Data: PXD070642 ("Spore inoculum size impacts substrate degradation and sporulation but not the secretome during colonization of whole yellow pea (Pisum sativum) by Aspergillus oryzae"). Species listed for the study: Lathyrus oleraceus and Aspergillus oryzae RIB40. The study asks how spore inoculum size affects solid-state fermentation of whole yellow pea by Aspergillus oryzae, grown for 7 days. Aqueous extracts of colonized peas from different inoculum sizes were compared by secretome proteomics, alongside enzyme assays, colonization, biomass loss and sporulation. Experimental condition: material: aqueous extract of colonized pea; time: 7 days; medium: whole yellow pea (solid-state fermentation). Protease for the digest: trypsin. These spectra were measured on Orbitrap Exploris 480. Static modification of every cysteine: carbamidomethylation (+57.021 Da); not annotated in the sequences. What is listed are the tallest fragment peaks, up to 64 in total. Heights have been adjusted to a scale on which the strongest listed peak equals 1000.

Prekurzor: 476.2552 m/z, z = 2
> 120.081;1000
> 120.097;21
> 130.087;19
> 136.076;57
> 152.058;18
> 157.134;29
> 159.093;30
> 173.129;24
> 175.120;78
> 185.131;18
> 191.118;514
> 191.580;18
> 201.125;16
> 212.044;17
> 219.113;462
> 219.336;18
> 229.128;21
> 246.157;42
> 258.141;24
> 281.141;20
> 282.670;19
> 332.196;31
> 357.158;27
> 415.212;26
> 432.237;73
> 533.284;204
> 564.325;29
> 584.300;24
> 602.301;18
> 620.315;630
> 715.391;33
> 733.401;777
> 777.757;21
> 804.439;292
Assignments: {"imm. F": 120.081, "imm. W": 159.093, "int. LS-CO": 173.129, "y1+": 175.120, "a2+": 191.118, "int. LS": 201.125, "b2+": 219.113, "y2-NH3+": 229.128, "y2+": 246.157, "y4-H2O++": 258.141, "b3+": 332.196, "y3-NH3+": 415.212, "y3+": 432.237, "y4+": 533.284, "y5-H2O+": 602.301, "y5+": 620.315, "y6-H2O+": 715.391, "y6+": 733.401, "y7+": 804.439}
Best hit: FALSTWAR
Confidence: 99%
PTMs: none | Molecular formula: C45H66N12O11 | Precursor error: -1.6 ppm | Measured neutral mass: 950.496 Da | Residues the ladder does not order: none